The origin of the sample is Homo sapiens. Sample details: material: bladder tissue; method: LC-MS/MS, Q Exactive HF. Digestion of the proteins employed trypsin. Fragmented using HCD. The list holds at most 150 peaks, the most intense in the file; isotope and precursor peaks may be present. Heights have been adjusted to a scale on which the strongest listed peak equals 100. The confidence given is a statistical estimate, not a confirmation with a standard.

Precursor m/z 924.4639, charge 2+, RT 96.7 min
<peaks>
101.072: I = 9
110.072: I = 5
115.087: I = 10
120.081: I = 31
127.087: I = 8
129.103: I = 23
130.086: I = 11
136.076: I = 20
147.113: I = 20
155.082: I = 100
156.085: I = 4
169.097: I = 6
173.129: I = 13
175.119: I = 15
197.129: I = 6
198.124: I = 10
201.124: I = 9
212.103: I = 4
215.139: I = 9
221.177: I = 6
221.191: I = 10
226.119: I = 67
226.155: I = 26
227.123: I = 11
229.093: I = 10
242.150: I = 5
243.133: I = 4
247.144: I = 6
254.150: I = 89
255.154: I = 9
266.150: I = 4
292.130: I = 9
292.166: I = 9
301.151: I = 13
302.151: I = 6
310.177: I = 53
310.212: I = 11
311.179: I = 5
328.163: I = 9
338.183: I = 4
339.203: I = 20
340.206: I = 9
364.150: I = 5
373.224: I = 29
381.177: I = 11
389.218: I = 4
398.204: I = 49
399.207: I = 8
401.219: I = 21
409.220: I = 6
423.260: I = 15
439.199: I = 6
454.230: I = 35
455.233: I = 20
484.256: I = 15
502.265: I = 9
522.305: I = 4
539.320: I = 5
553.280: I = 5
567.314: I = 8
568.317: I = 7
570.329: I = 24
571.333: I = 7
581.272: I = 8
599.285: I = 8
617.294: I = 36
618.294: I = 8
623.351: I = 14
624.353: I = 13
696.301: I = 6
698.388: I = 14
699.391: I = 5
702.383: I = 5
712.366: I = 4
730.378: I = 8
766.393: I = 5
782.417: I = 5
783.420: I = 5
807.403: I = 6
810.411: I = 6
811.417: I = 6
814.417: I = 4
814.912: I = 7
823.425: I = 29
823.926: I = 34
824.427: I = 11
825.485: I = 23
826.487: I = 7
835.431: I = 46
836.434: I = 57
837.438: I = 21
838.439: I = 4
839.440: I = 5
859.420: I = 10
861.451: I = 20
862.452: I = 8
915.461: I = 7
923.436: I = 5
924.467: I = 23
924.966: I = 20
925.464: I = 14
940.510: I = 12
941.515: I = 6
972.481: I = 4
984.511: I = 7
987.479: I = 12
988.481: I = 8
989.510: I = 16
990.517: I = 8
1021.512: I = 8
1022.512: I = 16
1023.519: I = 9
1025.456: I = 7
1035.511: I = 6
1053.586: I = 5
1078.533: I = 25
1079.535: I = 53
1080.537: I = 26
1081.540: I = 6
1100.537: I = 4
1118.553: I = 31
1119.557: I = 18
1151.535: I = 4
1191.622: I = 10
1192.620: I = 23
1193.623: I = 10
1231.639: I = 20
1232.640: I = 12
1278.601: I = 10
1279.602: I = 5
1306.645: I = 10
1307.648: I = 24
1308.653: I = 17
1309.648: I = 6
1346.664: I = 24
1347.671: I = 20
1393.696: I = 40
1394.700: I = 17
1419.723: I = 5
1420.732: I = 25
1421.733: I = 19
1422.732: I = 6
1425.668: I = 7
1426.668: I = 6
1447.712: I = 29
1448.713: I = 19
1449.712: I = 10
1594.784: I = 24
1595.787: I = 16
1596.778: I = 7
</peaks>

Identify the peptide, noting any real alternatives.
PGVFTDIEQYQFIYK - 99%

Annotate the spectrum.
147.113 -> y1, 310.177 -> y2, 423.260 -> y3, 570.329 -> y4, 698.388 -> y5, 861.451 -> y6, 989.510 -> y7, 1118.553 -> y8, 1231.639 -> y9, 1346.664 -> y10, 1447.712 -> y11, 1594.784 -> y12, 155.082 -> b2, 254.150 -> b3, 401.219 -> b4, 502.265 -> b5, 617.294 -> b6, 730.378 -> b7, 859.420 -> b8, 987.479 -> b9, 1278.601 -> b11, 1425.668 -> b12, 129.103 -> y1-H2O, 130.086 -> y1-NH3, 292.166 -> y2-H2O, 972.481 -> y7-NH3, 1100.537 -> y8-H2O, 484.256 -> b5-H2O, 599.285 -> b6-H2O, 712.366 -> b7-H2O, 127.087 -> a2, 226.155 -> a3, 373.224 -> a4, 702.383 -> a7, 915.461 -> prec-H2O 2+, 924.467 -> prec 2+, 215.139 -> IE-CO internal, 243.133 -> IE internal, 247.144 -> VF internal, 292.130 -> QY internal, 364.150 -> FTD internal, 389.218 -> QFI internal, 439.199 -> YQF internal, 101.072 -> immonium Q, 120.081 -> immonium F, 136.076 -> immonium Y, 156.085 -> b2 isotope, 255.154 -> b3 isotope, 311.179 -> y2 isotope, 571.333 -> y4 isotope, 618.294 -> b6 isotope, 699.391 -> y5 isotope, 862.452 -> y6 isotope, 924.966 -> prec 2+ isotope, 925.464 -> prec 2+ 2nd isotope, 988.481 -> b9 isotope, 990.517 -> y7 isotope, 1119.557 -> y8 isotope, 1232.640 -> y9 isotope, 1279.602 -> b11 isotope, 1347.671 -> y10 isotope, 1426.668 -> b12 isotope, 1448.713 -> y11 isotope, 1449.712 -> y11 2nd isotope, 1595.787 -> y12 isotope, 1596.778 -> y12 2nd isotope
Likely interfering peptide: SIPQLDLGWPDTIAYR, charge 2, m/z 922.98; its peaks: 175.119 -> y1, 201.124 -> b2, 338.183 -> y2, 409.220 -> y3, 522.305 -> y4, 539.320 -> b5, 623.351 -> y5, 835.431 -> y7, 1021.512 -> y8, 1078.533 -> y9, 1191.622 -> y10, 1306.645 -> y11, 1419.723 -> y12